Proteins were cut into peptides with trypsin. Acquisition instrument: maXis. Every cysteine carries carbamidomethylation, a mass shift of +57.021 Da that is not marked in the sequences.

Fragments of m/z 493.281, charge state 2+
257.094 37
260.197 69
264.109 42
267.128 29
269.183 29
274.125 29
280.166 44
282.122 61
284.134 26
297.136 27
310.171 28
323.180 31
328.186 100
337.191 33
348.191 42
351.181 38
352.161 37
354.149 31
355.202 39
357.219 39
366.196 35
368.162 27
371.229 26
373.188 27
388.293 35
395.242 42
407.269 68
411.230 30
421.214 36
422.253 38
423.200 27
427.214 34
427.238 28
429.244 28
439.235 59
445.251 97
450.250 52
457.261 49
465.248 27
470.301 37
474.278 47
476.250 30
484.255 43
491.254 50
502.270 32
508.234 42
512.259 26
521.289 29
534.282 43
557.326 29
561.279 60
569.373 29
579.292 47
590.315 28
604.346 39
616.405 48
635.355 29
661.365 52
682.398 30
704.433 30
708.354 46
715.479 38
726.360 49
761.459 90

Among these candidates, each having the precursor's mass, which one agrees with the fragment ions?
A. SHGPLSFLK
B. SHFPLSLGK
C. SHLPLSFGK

The answer is SHGPLSFLK, option A.

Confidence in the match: fairly confident, 90%
Fragment matches:
ion	m/z
y2	260.197
y3	407.269
y6	704.433
y7	761.459
b3	282.122
b6	579.292
b7	726.360
b3-H2O	264.109
b6-H2O	561.279
b7-H2O	708.354
int(LSF)	348.191
int(GPLS)	355.202